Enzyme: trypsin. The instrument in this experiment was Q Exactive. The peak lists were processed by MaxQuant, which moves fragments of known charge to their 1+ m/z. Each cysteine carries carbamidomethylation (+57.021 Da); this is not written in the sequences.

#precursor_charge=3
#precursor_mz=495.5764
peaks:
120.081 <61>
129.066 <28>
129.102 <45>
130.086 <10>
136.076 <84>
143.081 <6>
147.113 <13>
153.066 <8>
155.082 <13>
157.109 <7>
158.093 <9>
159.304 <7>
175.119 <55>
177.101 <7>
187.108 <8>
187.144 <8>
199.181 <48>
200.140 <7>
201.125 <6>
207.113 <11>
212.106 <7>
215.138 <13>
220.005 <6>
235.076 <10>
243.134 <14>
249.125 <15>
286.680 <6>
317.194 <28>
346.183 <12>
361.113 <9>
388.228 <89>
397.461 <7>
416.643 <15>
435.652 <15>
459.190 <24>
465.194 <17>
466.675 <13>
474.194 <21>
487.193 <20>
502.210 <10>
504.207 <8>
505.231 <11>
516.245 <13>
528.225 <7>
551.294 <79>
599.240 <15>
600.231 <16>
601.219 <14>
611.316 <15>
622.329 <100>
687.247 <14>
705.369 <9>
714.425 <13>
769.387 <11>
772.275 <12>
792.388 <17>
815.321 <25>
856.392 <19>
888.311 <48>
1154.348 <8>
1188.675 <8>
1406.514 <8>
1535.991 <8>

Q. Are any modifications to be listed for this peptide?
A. Yes, the peptide has oxidation on M10.

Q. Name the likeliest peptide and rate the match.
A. AGAGSATLSM[+15.9949]AYAAAR
Confidence: secure

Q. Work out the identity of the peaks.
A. 175.119: y1, 317.194: y3, 388.228: y4, 551.294: y5, 622.329: y6, 856.392: y8, 129.066: b2, 516.245: b7, 157.109: y1-H2O, 158.093: y1-NH3, 705.369: y7-CH4SO, 611.316: b8-H2O, 143.081: internal AA, 187.144: internal TL-CO, 201.125: internal LS, 215.138: internal TL, 235.076: internal SM[+15.9949], 136.076: immonium Y